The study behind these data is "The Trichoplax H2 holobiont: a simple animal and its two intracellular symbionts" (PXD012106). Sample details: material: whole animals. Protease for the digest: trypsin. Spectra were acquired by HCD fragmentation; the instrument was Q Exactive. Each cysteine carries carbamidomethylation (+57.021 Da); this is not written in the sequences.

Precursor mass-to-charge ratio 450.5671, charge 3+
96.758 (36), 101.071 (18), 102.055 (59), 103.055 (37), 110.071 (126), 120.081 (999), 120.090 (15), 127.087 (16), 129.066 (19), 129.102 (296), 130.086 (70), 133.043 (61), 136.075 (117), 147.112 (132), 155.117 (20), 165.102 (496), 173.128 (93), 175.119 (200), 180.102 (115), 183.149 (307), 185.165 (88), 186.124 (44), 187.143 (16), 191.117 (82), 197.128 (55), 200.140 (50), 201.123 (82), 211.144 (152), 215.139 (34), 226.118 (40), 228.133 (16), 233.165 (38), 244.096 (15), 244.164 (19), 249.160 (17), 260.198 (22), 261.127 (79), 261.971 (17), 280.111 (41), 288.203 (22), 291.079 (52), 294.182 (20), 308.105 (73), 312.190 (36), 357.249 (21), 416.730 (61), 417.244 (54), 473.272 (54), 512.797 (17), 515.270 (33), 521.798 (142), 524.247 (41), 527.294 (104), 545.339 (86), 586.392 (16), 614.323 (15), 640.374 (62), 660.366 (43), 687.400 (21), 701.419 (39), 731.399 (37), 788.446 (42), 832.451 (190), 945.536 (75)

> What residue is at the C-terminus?
Residue: arginine (R).

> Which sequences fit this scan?
FCPLTADKIER
Reliability: 99%

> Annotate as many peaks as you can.
imm(F) (120.081); y1 (175.119); y7 (832.451); y9++ (521.798); y4 (545.339); y8 (945.536); b2 (308.105); imm(C(cam)) (133.043); y7++ (416.730); imm(E) (102.055); y8++ (473.272); y3 (417.244); y5 (660.366); a2 (280.111); y6 (731.399); int PLT (312.190); int PLT-H2O (294.182); y9-H2O++ (512.797)

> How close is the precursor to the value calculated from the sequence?
The theoretical m/z is 450.5676, which gives an error of -1.1 ppm.

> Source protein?
P/Homo B domain-containing protein (TRIADDRAFT_22925, B3RSJ2, Trichoplax adhaerens), residues 473 to 483.

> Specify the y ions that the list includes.
y1, y3, y4, y5, y6, y7, y8 and y9.

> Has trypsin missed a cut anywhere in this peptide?
The chain stayed uncut after K8, which makes 1.